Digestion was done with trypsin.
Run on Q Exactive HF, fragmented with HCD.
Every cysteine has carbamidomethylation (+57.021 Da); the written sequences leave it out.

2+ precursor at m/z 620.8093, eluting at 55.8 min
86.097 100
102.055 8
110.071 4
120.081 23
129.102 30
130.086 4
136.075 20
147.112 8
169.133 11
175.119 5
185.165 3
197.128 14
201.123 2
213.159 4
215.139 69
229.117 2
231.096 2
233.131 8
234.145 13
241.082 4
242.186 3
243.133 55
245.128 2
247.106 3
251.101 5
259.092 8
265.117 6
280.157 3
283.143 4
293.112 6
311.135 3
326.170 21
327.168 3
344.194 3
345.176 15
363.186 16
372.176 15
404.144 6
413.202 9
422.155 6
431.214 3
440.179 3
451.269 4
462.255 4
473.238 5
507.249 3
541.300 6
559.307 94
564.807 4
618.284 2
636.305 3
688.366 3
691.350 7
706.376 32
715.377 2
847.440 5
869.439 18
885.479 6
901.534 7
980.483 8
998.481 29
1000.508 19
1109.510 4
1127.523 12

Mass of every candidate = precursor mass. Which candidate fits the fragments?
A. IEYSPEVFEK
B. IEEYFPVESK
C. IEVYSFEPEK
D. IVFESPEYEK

IEEYFPVESK, labeled B.

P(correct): 0.99
What each peak is:
147.11 → y1
234.15 → y2
363.19 → y3
462.26 → y4
559.31 → y5
280.16 → y5^2
706.38 → y6
869.44 → y7
998.48 → y8
1127.52 → y9
243.13 → b2
372.18 → b3
129.10 → y1-H2O
130.09 → y1-NH3
345.18 → y3-H2O
541.30 → y5-H2O
688.37 → y6-H2O
1109.51 → y9-H2O
215.14 → a2
169.13 → PV-CO internal
197.13 → PV internal
201.12 → VE-CO internal
229.12 → VE internal
231.10 → EE-CO internal
241.08 → EE-H2O internal
245.13 → FP internal
259.09 → EE internal
265.12 → EY-CO internal
293.11 → EY internal
326.17 → PVE internal
344.19 → FPV internal
404.14 → EEY-H2O internal
413.20 → PVES internal
422.16 → EEY internal
440.18 → EYF internal
473.24 → FPVE internal
86.10 → immonium L/I
102.06 → immonium E
120.08 → immonium F
136.08 → immonium Y